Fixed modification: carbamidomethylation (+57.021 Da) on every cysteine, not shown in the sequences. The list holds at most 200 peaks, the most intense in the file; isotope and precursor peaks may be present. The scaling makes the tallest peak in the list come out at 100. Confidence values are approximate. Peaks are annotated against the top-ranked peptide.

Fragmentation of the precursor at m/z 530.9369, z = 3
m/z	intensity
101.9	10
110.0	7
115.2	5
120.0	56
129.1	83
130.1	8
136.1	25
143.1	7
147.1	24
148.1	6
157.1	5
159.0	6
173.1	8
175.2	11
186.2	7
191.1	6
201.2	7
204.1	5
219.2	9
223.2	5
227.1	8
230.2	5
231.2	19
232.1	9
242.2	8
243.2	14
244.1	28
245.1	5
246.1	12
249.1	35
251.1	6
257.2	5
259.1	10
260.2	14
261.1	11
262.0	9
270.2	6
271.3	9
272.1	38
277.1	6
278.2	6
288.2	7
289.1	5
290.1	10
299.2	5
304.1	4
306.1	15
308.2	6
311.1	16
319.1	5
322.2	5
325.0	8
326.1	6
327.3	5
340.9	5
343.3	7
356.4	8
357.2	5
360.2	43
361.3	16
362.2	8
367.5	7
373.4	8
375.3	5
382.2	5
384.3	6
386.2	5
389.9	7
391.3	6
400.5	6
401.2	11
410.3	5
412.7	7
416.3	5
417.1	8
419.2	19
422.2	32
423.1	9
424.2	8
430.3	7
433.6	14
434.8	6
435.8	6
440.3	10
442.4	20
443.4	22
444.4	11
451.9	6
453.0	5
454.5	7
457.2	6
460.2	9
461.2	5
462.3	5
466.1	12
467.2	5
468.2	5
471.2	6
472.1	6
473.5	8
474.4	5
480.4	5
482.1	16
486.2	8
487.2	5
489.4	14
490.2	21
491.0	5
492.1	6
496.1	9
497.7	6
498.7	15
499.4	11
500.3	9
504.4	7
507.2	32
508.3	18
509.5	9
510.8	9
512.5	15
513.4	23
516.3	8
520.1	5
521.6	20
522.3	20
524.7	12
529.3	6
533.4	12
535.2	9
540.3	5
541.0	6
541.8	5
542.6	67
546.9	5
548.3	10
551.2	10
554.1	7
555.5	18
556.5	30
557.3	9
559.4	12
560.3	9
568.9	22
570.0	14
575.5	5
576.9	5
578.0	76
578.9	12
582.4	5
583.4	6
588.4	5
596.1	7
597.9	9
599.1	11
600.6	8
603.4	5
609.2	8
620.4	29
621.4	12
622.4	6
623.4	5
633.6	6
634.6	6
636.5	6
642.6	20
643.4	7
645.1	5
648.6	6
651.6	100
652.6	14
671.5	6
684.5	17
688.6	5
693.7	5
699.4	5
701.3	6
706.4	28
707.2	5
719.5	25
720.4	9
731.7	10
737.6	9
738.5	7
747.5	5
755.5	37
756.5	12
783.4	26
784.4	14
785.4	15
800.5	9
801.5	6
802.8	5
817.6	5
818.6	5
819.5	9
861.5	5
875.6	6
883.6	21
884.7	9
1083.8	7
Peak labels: y1 147.1, y2 260.2, y5 555.5, y6 684.5, y7 755.5, y8 883.6, y8++ 442.4, y10 1083.8, y10++ 542.6, y11++ 578.0, y12++ 651.6, y13++ 731.7, b2 290.1, y1-H2O 129.1, b2-H2O 272.1, b3-H2O or b7++ 419.2, immonium F 120.0, y7 isotope 756.5, y8 isotope 884.7
Proposed peptide: ECFASLKAEGHTLK
Conf.: secure, 99%
Competing matches: n/a
Mods: only the fixed ones; Formula: C69H111N19O22S; Matched intensity: 27%; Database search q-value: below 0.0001; Protein match: Uncharacterized protein (TGME49_264040, S8F8E7); Location: 187-200; Observed mass: 1589.789 Da; Residues whose order the peaks leave open: S5-L6, G10-T12

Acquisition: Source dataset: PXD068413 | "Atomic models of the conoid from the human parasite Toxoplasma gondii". The sample was obtained from Toxoplasma gondii. The proteins underwent trypsin digestion. Spectra from Orbitrap Eclipse. Fragment masses are of low resolution, good to about 0.5 m/z.